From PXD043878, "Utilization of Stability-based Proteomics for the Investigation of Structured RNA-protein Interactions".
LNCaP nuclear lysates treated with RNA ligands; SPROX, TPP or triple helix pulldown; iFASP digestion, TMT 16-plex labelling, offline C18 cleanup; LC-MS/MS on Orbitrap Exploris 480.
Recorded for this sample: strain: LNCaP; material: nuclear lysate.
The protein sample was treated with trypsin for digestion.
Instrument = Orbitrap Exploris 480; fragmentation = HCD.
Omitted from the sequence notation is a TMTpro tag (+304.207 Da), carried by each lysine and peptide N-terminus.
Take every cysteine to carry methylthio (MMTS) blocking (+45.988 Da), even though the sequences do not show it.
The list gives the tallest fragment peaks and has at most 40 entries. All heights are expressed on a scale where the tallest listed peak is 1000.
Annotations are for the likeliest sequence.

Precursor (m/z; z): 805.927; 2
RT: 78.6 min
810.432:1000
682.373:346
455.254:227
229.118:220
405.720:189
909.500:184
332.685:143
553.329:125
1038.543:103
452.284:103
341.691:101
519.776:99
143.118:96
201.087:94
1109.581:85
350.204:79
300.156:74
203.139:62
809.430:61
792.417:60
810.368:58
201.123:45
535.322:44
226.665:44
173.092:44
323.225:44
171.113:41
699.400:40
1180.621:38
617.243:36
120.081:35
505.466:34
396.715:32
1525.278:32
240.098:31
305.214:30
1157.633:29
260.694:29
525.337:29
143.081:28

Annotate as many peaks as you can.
{"203.139": "y2", "452.284": "b1", "553.329": "b2", "682.373": "b3", "810.432": "b4", "909.500": "b5", "1038.543": "b6", "1109.581": "b7", "1180.621": "b8", "535.322": "b2-H2O", "792.417": "b4-H2O", "525.337": "a2", "143.081": "AA internal", "143.118": "AV-CO internal", "171.113": "AV internal", "173.092": "EA-CO internal", "201.087": "EA internal", "201.123": "VE-CO internal", "229.118": "VE internal", "300.156": "VEA internal", "120.081": "F immonium", "305.214": "cleaved tag"}

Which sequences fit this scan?
- FTEQVEAAVEAL (prob. 0.99)

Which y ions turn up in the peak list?
y2.

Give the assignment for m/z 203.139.
Peak at m/z 203.139, assigned y2: the last 2 residues (AL), charge 1+.

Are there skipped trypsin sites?
There are none.